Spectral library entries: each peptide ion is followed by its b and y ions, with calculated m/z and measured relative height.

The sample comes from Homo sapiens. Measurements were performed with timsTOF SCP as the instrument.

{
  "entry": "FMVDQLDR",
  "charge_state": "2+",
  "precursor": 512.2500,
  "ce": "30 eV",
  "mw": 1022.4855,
  "mzs": [290.146, 378.185, 493.212, 531.289, 646.315, 876.424],
  "intensities": [575, 293, 450, 999, 818, 537],
  "ion": ["y2", "b3", "b4", "y4", "y5", "y7"]
}

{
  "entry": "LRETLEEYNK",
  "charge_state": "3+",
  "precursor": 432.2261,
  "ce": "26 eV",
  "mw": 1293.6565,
  "mzs": [261.156, 399.235, 500.283, 553.262, 682.304, 795.388],
  "intensities": [999, 647, 976, 511, 659, 715],
  "ion": ["y2", "b3", "b4", "y4", "y5", "y6"]
}

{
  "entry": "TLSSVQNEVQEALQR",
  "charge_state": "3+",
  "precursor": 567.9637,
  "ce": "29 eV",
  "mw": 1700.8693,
  "mzs": [215.139, 302.171, 303.178, 372.704, 389.203, 416.262, 487.299, 488.271, 607.810, 616.330, 616.341, 657.344, 730.373, 744.376, 744.400, 800.918, 843.468, 859.416, 958.484, 972.511, 1086.543, 1086.554, 1215.585],
  "intensities": [423, 610, 541, 851, 354, 984, 532, 320, 344, 812, 315, 532, 241, 212, 999, 423, 300, 458, 241, 202, 310, 133, 315],
  "ion": ["b2", "b3", "y2", "y6++", "b4", "y3", "y4", "b5", "y10++", "b6", "y5", "y11++", "b7", "y13++", "y6", "y14++", "y7", "b8", "b9", "y8", "b10", "y9", "b11"]
}